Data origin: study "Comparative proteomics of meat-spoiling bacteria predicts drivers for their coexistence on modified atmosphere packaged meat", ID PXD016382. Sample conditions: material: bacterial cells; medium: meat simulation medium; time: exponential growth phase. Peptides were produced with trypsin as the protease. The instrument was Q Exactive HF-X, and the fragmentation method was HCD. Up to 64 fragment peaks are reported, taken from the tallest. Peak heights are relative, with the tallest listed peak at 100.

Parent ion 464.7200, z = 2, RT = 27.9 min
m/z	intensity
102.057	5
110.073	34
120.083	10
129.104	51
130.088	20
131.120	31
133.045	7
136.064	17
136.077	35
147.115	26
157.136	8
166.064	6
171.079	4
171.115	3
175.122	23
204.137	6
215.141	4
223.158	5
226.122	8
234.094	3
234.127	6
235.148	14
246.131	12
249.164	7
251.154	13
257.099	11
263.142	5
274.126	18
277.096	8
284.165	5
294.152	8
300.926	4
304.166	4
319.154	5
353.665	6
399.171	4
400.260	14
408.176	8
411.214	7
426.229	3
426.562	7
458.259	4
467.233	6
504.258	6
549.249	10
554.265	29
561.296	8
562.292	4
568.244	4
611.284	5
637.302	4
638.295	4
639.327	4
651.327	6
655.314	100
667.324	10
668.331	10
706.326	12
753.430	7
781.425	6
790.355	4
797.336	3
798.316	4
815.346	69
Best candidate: IC[Carbamidomethyl]TSYER
Chance of being right: 0.99
Mods: carbamidomethylation on C2; Error: +14.4 ppm; Explained intensity: 42%; Bond coverage: 6 of 6; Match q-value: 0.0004; Neutral mass: 927.425 Da
Fragment assignments:
immonium E: 102.057
immonium C(cam): 133.045
immonium Y: 136.077
y1: 175.122
a2: 246.131
b2: 274.126
y2: 304.166
y5-H2O 2+: 319.154
y6-H2O 2+: 399.171
y6 2+: 408.176
y3: 467.233
y4: 554.265
y5-H2O: 637.302
y5: 655.314
y6-H2O: 797.336
y6-NH3: 798.316
y6: 815.346